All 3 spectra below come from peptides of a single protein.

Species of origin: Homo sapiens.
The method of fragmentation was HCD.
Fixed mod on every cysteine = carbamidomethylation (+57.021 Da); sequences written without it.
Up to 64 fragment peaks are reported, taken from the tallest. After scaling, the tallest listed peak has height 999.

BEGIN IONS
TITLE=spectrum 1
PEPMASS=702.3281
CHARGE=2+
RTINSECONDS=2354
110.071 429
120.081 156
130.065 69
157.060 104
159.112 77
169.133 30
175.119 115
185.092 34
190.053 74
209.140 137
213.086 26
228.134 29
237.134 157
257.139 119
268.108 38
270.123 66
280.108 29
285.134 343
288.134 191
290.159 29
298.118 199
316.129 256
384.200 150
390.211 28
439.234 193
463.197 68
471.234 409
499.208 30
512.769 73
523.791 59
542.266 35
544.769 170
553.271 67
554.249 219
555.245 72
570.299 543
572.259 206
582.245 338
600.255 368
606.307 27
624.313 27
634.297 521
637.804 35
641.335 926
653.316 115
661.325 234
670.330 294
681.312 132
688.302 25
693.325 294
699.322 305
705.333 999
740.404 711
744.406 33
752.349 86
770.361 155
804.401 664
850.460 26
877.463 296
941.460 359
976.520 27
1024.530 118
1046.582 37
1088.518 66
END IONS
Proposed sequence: EWFHVAPM(ox)NTR
Confidence in the match: 0.99
Runners-up: none in contention
Interpreted peaks: immonium H = 110.071; immonium F = 120.081; y1 = 175.119; int. HV-CO = 209.140; int. HV = 237.134; int. FH-CO = 257.139; int. FH = 285.134; a2 = 288.134; b2-H2O = 298.118; b2 = 316.129; int. FHV = 384.200; y3 = 390.211; y8-CH4SO++ = 439.234; b3 = 463.197; y8++ = 471.234; y9-CH4SO++ = 512.769; y9++ = 544.769; y5-CH4SO = 570.299; a4 = 572.259; b4-H2O = 582.245; b4 = 600.255; y5 = 634.297; y10++ = 637.804; y6-CH4SO = 641.335; p-CH4SO++ = 670.330; b5-H2O = 681.312; y6-NH3 = 688.302; p-H2O++ = 693.325; b5 = 699.322; y6 = 705.333; y7-CH4SO = 740.404; b6-H2O = 752.349; b6 = 770.361; y7 = 804.401; y8-CH4SO = 877.463; y8 = 941.460; y9-CH4SO = 1024.530; y9 = 1088.518

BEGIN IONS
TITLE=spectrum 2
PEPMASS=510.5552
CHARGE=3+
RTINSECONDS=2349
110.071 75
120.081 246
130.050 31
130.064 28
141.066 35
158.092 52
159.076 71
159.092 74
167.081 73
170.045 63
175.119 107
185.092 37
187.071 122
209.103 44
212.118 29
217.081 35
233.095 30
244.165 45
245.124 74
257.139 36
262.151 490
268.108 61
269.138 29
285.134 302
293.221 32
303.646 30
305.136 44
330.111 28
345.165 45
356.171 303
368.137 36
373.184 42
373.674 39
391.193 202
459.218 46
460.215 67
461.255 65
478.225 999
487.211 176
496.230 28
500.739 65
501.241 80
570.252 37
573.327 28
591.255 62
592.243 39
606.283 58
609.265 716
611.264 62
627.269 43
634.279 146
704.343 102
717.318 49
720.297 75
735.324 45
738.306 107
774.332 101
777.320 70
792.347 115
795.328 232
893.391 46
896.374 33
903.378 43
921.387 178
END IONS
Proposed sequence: FHAMFTGEMSESR
Confidence in the match: 0.99
Runners-up: none in contention
Interpreted peaks: immonium H = 110.071; immonium F = 120.081; int. TG-H2O = 141.066; y1-NH3 = 158.092; int. TG = 159.076; y1 = 175.119; int. GE = 187.071; int. HA = 209.103; int. SE = 217.081; y2-NH3 = 245.124; a2 = 257.139; y2 = 262.151; b2 = 285.134; y5++ = 305.136; b3 = 356.171; y3-H2O = 373.184; y3 = 391.193; a4 = 459.218; y4-H2O = 460.215; y4 = 478.225; b4 = 487.211; y5-H2O = 591.255; y5-NH3 = 592.243; a5 = 606.283; y5 = 609.265; b5 = 634.279; b6-H2O = 717.318; y6-H2O = 720.297; b6 = 735.324; y6 = 738.306; b7-H2O = 774.332; y7-H2O = 777.320; b7 = 792.347; y7 = 795.328; a8 = 893.391; y8 = 896.374; b8-H2O = 903.378; b8 = 921.387

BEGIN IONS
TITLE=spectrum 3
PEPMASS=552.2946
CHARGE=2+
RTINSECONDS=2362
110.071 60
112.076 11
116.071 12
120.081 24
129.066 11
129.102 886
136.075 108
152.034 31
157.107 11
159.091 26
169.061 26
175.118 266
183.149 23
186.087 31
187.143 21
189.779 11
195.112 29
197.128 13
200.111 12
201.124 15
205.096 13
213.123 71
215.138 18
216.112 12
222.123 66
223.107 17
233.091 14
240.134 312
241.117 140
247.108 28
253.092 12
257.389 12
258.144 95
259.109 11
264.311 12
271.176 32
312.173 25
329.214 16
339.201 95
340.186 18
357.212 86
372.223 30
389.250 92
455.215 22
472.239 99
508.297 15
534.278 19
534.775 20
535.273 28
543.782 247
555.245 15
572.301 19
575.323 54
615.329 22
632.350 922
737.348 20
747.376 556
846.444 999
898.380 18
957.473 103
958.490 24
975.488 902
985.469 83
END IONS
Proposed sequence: KEVDGWTLR
Confidence in the match: 0.99
Runners-up: none in contention
Interpreted peaks: y1-H2O = 157.107; immonium W = 159.091; y1 = 175.118; int. TL-CO = 187.143; int. TL-H2O = 197.128; int. TL = 215.138; b2-H2O = 240.134; b2-NH3 = 241.117; b2 = 258.144; y2-NH3 = 271.176; a3 = 329.214; b3-H2O = 339.201; b3-NH3 = 340.186; b3 = 357.212; y3-NH3 = 372.223; y3 = 389.250; b4-NH3 = 455.215; b4 = 472.239; p-NH3++ = 543.782; y4 = 575.323; y5-NH3 = 615.329; y5 = 632.350; y6 = 747.376; y7 = 846.444; y8-H2O = 957.473; y8 = 975.488

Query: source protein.
Kelch-like protein 2 (KLHL2, O95198).

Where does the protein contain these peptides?
FHAMFTGEMSESR (81-93), KEVDGWTLR (100-108), EWFHVAPMNTR (426-436).

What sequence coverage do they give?
The protein has 593 residues and they cover 33 of them (6%).